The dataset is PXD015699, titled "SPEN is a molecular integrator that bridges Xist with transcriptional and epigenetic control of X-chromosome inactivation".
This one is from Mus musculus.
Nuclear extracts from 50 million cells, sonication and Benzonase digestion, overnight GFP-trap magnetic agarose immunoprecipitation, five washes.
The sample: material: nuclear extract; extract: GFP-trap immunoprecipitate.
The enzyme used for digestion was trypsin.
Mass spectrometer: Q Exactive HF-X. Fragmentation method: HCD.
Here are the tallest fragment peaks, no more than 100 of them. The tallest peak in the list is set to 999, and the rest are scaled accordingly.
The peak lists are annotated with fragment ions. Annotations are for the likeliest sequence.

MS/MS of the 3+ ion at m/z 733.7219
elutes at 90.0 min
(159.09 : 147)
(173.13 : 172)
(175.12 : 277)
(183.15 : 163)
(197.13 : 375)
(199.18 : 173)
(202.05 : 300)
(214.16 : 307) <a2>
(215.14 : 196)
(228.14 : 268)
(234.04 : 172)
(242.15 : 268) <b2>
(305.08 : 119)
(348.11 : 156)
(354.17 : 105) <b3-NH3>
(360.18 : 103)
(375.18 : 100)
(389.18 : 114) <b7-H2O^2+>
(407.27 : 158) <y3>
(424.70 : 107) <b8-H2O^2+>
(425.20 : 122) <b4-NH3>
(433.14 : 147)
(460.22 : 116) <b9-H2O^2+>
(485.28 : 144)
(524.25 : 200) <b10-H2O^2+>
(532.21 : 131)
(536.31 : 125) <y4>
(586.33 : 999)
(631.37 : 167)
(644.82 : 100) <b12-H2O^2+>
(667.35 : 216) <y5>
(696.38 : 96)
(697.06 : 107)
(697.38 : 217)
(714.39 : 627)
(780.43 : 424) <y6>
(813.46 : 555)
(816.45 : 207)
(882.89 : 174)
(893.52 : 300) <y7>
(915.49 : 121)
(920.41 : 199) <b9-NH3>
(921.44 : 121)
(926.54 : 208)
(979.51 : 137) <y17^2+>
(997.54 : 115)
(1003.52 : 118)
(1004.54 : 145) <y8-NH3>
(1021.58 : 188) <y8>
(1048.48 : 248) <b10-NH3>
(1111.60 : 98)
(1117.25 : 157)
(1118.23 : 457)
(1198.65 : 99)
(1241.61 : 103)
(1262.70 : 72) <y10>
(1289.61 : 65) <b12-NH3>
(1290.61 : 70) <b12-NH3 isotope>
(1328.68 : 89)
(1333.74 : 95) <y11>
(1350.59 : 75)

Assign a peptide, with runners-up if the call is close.
QLEAESHAAQLQILMEFLK
P(correct): 0.99
Next best: nothing close

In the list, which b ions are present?
b2.

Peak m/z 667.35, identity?
The peak at m/z 667.35 comes from y5, that is, the last 5 residues (MEFLK), charge 1+.

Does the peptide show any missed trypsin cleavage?
The peptide contains none.